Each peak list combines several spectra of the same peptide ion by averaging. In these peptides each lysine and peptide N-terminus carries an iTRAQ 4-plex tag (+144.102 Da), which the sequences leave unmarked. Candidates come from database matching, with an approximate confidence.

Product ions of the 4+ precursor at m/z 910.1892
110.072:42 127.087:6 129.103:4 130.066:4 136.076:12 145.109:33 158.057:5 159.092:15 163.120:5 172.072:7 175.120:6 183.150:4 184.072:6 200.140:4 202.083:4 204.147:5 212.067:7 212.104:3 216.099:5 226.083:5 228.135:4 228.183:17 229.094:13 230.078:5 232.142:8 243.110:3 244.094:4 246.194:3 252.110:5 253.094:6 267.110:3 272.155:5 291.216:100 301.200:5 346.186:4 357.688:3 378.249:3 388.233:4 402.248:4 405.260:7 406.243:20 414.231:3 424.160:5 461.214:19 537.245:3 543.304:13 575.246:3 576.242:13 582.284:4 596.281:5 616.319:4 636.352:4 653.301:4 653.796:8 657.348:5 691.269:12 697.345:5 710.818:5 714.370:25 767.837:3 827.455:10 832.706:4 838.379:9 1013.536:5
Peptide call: SNDDDNNKNNNNNDKYAELWIGNHDK
Match confidence: high, 99%
PTMs: only the fixed ones
Formula: C141[13C]12H233N45[15N]4O54
Backbone bonds with an ion: 14 of 25
Peak annotations:
110.072 42 imm(H)
127.087 6 none
129.103 4 none
130.066 4 none
136.076 12 imm(Y)
145.109 33 whole tag
158.057 5 none
159.092 15 imm(W)
163.120 5 none
172.072 7 internal GN
175.120 6 none
183.150 4 none
184.072 6 none
200.140 4 none
202.083 4 internal ND-CO
204.147 5 a(1)
212.067 7 none
212.104 3 none
216.099 5 none
226.083 5 none
228.135 4 none
228.183 17 none
229.094 13 internal NN
230.078 5 internal ND
232.142 8 b(1)
243.110 3 none
244.094 4 none
246.194 3 none
252.110 5 internal NH
253.094 6 internal HD
267.110 3 none
272.155 5 y(3) 2+
291.216 100 y(1)
301.200 5 none
346.186 4 b(2)
357.688 3 y(5) 2+
378.249 3 none
388.233 4 y(2)-H2O
402.248 4 none
405.260 7 none
406.243 20 y(2)
414.231 3 y(6) 2+
424.160 5 internal GNHD
461.214 19 b(3)
537.245 3 none
543.304 13 y(3)
575.246 3 none
576.242 13 b(4)
582.284 4 none
596.281 5 b(8) 2+
616.319 4 internal DNNK
636.352 4 internal KYAE
653.301 4 b(9) 2+
653.796 8 none
657.348 5 y(4)
691.269 12 b(5)
697.345 5 y(5)-NH3
710.818 5 none
714.370 25 y(5)
767.837 3 none
827.455 10 y(6)
832.706 4 none
838.379 9 none
1013.536 5 y(7)

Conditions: Sample from Plasmodium falciparum. The peptide ions were fragmented by HCD.